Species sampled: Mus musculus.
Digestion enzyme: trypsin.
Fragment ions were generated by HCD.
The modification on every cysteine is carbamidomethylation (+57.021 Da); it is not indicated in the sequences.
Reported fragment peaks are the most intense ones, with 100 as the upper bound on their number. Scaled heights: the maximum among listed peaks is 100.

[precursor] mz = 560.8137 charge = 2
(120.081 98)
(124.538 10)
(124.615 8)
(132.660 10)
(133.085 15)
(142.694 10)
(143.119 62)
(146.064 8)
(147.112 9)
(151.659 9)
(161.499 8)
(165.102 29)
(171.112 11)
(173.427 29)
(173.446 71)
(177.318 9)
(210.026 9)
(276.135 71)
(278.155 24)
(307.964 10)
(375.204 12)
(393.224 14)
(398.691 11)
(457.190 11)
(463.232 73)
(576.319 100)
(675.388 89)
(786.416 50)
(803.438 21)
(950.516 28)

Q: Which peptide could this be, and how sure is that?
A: GIFQVLGQMK
Conf.: 99%

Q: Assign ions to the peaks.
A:
ion	m/z
y1+	147.11
y2+	278.16
y4+	463.23
y5+	576.32
y6+	675.39
y7+	803.44
y8+	950.52
b2+	171.11
y7-NH3+	786.42
a2+	143.12
internal FQ	276.14
internal FQV	375.20
Imm-F	120.08

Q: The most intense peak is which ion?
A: m/z 576.319: y5+, the last 5 residues (LGQMK), charge 1+.